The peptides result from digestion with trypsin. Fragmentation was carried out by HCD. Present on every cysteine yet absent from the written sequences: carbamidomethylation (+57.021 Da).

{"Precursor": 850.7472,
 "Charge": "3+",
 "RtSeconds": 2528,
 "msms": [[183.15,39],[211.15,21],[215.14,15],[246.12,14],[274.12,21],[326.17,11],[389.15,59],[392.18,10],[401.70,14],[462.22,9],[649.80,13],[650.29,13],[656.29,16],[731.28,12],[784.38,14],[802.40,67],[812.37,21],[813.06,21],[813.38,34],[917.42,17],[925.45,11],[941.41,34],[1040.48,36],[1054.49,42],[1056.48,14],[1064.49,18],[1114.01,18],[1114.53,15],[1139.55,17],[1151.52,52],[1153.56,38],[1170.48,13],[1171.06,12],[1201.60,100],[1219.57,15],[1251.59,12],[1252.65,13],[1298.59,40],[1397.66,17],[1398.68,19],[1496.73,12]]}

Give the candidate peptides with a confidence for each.
1) IPLDDEELEVVFSFDPDKDAEK, 99%

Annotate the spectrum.
462.22 [y4], 802.40 [y7], 401.70 [y7++], 917.42 [y8], 1064.49 [y9], 1151.52 [y10], 1298.59 [y11], 649.80 [y11++], 1397.66 [y12], 1496.73 [y13], 813.38 [y14++], 1056.48 [y18++], 1114.01 [y19++], 211.15 [b2], 812.37 [b7], 925.45 [b8], 1054.49 [b9], 1153.56 [b10], 1252.65 [b11], 784.38 [y7-H2O], 183.15 [a2], 326.17 [int PLD], 656.29 [int PDKDAE]

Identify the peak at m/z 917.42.
Assignment for m/z 917.42: y8, i.e. the last 8 residues (DPDKDAEK), charge 1+.